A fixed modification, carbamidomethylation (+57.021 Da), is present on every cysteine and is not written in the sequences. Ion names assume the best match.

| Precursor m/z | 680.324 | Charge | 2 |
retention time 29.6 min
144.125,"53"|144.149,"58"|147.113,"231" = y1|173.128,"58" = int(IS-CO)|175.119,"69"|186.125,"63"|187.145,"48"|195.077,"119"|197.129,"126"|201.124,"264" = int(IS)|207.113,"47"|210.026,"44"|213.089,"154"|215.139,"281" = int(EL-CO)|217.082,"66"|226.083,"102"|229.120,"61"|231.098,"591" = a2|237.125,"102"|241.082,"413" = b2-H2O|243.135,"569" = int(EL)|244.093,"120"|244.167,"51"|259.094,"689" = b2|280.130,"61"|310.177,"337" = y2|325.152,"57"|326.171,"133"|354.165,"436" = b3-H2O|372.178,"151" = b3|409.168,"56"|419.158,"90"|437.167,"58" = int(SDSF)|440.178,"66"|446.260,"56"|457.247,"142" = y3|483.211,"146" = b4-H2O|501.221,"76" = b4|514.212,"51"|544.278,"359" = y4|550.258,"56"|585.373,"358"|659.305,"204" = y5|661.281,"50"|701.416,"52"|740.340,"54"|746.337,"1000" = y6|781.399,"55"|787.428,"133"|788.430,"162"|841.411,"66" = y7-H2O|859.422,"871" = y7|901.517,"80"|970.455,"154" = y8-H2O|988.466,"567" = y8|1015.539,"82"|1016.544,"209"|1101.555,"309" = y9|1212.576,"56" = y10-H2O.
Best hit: EELEISDSFYK
How sure: 0.99
Modified residues: none; Chemical formula: C61H90N12O23; Calculated monoisotopic mass: 1358.6242 Da; Intensity explained: 72%; Measured neutral mass: 1358.633 Da; Order not shown by the fragments: none

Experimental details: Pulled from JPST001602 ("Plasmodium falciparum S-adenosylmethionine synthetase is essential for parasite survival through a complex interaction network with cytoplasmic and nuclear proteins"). Peptides were produced with trypsin as the protease. The peptide ions were fragmented by HCD.